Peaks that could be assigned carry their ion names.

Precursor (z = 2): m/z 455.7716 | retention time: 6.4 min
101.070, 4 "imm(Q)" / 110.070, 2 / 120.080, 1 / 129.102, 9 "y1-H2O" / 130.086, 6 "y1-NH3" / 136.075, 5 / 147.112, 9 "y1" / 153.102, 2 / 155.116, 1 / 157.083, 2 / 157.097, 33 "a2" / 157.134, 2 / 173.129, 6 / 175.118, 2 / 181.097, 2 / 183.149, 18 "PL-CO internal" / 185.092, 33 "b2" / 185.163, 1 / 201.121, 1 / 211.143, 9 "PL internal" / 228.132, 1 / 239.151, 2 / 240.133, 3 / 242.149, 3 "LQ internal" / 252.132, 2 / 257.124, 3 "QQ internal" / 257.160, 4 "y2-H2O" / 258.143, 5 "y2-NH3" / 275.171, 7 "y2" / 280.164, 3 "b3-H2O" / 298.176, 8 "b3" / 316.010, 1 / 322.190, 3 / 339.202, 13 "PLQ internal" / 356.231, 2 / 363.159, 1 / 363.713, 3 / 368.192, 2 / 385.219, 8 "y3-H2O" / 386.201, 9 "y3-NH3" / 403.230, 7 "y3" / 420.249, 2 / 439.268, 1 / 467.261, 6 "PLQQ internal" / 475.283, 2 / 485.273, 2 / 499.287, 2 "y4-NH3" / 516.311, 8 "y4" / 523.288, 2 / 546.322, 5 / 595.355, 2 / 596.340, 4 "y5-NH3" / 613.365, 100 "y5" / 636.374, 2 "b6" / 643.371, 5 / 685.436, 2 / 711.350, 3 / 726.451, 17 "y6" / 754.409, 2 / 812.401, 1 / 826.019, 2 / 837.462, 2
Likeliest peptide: SPLPLQQK (0.99)
PTMs: none
Theoretical neutral mass: 909.5284 Da
Error: +0.3 ppm
Matched intensity: 81%
Backbone bonds with an ion: 6 of 7

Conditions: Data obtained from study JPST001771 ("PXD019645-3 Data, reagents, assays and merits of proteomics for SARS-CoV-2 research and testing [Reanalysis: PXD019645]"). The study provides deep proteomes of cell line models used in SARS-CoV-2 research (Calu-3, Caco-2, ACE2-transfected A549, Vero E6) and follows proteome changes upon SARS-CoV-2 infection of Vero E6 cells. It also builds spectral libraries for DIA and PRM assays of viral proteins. Sample details: material: cells. For digestion, trypsin was used. The spectra were recorded on Orbitrap Fusion Lumos.